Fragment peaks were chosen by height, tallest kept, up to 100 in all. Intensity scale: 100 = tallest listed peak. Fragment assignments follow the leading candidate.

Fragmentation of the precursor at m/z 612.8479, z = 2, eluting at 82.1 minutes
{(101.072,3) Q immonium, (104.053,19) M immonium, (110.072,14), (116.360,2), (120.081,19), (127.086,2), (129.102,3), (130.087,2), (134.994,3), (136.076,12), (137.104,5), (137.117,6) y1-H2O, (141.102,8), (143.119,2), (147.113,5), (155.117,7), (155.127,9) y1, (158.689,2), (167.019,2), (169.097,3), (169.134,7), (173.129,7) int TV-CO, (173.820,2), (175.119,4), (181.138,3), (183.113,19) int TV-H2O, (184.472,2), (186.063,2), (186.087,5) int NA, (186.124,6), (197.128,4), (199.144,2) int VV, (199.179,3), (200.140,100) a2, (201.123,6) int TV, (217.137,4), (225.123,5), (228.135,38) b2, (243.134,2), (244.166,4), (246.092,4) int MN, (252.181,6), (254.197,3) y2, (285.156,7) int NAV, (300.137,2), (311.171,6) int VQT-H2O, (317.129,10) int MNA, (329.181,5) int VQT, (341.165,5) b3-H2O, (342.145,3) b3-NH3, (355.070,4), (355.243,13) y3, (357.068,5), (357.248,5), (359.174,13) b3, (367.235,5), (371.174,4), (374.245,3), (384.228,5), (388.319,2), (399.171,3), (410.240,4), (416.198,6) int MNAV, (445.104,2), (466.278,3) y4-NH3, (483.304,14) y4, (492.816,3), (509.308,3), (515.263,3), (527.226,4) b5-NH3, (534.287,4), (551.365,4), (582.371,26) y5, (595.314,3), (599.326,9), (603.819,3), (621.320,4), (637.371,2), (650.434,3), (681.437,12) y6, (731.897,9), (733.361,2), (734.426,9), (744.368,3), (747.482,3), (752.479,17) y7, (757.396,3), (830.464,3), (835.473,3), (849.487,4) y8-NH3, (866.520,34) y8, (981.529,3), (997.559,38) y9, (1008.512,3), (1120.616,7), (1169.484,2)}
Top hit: NLMNAVVQTVK(+8) (99%)
Modifications: a heavy SILAC label on K11 | Formula: C46[13C]6H93N13[15N]2O16S | Precursor error: +2.0 ppm | Backbone bonds with an ion: 9 of 10 | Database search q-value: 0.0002

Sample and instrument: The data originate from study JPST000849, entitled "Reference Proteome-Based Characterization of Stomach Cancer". The sample derives from Homo sapiens. Experimental condition: strain: SNU-1; material: cells; health: stomach cancer; fraction: fraction 7. The peptides come from proteins digested with trypsin. Instrument = Q Exactive; fragmentation = HCD.